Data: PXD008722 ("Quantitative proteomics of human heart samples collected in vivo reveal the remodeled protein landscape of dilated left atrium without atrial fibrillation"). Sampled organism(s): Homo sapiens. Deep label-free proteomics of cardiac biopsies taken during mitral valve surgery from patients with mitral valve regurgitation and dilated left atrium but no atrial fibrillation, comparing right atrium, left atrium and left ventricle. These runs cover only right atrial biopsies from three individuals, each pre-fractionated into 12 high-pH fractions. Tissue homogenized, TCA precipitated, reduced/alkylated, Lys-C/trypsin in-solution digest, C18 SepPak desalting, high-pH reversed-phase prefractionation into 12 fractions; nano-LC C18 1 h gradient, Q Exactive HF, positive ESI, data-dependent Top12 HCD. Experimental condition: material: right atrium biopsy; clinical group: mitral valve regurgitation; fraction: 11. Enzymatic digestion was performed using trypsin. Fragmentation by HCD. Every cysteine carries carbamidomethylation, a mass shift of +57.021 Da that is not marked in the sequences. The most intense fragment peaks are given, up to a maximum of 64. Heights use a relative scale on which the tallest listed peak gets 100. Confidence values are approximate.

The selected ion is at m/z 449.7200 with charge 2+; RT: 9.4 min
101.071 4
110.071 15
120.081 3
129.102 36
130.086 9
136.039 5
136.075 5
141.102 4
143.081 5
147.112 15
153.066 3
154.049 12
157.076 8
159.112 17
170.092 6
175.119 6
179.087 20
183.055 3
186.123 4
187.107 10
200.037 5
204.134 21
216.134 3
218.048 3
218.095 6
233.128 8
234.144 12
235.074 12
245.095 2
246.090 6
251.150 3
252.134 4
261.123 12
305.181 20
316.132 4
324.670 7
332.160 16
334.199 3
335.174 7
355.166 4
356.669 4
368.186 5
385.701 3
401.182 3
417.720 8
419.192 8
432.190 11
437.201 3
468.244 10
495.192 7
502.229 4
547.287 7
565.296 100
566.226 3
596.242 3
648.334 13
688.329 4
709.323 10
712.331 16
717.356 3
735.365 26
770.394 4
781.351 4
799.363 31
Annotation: y1-H2O = 129.102, y1-NH3 = 130.086, imm. Y = 136.075, y1 = 147.112, a2 = 159.112, b2 = 187.107, y2-H2O = 216.134, int(PY-CO) = 233.128, y2 = 234.144, int(SM(ox)) = 235.074, int(M(ox)P) = 245.095, int(PY) = 261.123, y3 = 305.181, b3-H2O = 316.132, y6-CH4SO 2+ = 324.670, int(PYA) = 332.160, y6 2+ = 356.669, p-CH4SO 2+ = 417.720, int(PYAS) = 419.192, y4 = 468.244, int(SM(ox)PY) = 495.192, y5-H2O = 547.287, y5 = 565.296, y6-CH4SO = 648.334, b7-CH4SO = 688.329, y6 = 712.331, y7-CH4SO = 735.365, y7-H2O = 781.351, y7 = 799.363
Match: VSM(ox)PYASK
Confidence in the match: 99%
Alternative assignments: none found
Calculated mass: 897.4266 Da
Precursor mass error: -1.3 ppm
Matched intensity: 67%
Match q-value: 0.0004
Organism: Homo sapiens
Precursor neutral mass: 897.425 Da